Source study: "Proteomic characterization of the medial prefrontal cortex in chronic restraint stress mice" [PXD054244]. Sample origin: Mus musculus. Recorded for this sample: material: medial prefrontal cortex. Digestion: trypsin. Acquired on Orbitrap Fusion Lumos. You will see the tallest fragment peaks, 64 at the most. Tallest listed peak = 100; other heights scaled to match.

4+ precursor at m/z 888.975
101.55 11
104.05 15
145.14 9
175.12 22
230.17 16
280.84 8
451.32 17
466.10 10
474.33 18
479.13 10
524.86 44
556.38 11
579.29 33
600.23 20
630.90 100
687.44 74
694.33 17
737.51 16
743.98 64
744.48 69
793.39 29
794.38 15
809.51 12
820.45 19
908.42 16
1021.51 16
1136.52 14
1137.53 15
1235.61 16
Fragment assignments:
175.12 → y1 +R
579.29 → y5
694.33 → y6 +D
793.39 → y7 +V
908.42 → y8 +D
1021.51 → y9 +L
1136.52 → y10 +D
1235.61 → y11 +V
737.51 → b1 +[+304.2071]-K[+304.2071]
474.33 → b3^2+ +PI
524.86 → b4^2+ +T
630.90 → b6^2+ +PD
687.44 → b7^2+ +L
743.98 → b8^2+ +L
809.51 → b9^2+ +M
600.23 → int PSDQGD
104.05 → immonium M
744.48 → b8^2+ 13C
1137.53 → y10 13C
Hits: {"[+304.2071]-K[+304.2071]PITPDLLMTPSDQGDVDLDVDFAADR": "90%"}
Mods: a TMTpro tag on the N-terminus and a TMTpro tag on K1
Formula: C143[13C]14H252N34[15N]4O52S
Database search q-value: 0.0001
From protein: Sodium-dependent proline transporter (Slc6a7, Q6PGE7)
Species: Mus musculus
Measured neutral mass: 3551.871 Da
Order not shown by the fragments: P2-I3, P5-D6, T10-D16, F23-D26